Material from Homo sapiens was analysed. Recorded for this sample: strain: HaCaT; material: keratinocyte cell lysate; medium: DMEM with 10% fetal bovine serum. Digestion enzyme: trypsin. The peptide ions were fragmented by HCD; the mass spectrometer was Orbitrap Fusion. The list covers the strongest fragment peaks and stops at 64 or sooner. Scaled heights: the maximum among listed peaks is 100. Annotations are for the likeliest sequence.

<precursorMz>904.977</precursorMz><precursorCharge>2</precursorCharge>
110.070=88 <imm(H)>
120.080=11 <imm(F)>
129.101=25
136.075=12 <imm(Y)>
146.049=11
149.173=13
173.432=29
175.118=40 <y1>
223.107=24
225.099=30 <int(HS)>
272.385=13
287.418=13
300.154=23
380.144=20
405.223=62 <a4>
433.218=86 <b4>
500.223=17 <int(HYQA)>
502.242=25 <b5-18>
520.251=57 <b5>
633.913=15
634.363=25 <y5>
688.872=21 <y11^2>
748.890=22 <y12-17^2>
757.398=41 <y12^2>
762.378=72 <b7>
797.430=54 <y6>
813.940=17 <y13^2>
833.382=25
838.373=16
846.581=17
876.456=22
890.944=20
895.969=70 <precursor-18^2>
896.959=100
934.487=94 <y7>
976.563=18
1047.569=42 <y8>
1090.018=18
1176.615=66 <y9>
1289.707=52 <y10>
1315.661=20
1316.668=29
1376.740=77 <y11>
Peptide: [Gln->pyro-Glu]-QALHSLELHYQAFLR (99%)
Modifications: cyclisation to pyroglutamate on the N-terminus
Molecular formula: C84H125N23O22
Theoretical neutral mass: 1807.9370 Da
Matched intensity: 70%
Bonds covered: 10 of 14
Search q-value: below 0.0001
Residues whose order the peaks leave open: Q1-A2, Q11-L14